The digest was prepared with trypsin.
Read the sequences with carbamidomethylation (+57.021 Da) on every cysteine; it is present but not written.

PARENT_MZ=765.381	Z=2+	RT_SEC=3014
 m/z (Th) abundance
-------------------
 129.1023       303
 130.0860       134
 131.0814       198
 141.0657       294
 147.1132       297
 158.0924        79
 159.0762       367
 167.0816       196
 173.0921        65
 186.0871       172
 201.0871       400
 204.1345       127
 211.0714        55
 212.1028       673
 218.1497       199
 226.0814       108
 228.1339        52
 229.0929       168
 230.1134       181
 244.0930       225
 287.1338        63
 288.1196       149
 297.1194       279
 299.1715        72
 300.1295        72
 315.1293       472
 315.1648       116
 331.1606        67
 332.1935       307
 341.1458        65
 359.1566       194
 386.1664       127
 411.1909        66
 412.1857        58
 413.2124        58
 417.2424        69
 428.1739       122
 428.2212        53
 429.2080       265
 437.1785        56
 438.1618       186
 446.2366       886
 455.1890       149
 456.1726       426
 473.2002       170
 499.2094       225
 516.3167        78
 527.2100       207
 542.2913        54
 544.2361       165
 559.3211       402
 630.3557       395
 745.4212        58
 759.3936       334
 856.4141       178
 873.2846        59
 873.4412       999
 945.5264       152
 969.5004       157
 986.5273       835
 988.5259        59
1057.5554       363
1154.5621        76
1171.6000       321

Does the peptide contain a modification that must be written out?
None to report.

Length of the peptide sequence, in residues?
A total of 15 residues.

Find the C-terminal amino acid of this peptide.
Lysine (K).

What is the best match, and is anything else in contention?
ASAENALNEAINNAK
Chance of being right: 0.99
Lower-ranked matches: none

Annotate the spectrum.
y1-H2O: 129.1023
y1-NH3: 130.0860
a2: 131.0814
b2-H2O: 141.0657
y1: 147.1132
internal-NA-CO: 158.0924
b2: 159.0762
internal-AE-CO: 173.0921
internal-NA: 186.0871
internal-AE: 201.0871
b3-H2O: 212.1028
y2: 218.1497
internal-EN-H2O: 226.0814
internal-LN: 228.1339
internal-NN: 229.0929
b3: 230.1134
internal-EN: 244.0930
internal-SAE: 288.1196
internal-AEN-H2O: 297.1194
internal-NAL: 299.1715
internal-NNA: 300.1295
internal-AEN: 315.1293
y3-NH3: 315.1648
a4: 331.1606
y3: 332.1935
b4-H2O: 341.1458
b4: 359.1566
internal-AENA: 386.1664
internal-NALN: 413.2124
y8-H2O++: 428.2212
y4-NH3: 429.2080
y4: 446.2366
b5-H2O: 455.1890
b5-NH3: 456.1726
b5: 473.2002
b6-NH3: 527.2100
y5-NH3: 542.2913
b6: 544.2361
y5: 559.3211
y6: 630.3557
y7: 759.3936
y8-NH3: 856.4141
y8: 873.4412
y9-NH3: 969.5004
y9: 986.5273
y10: 1057.5554
y11: 1171.6000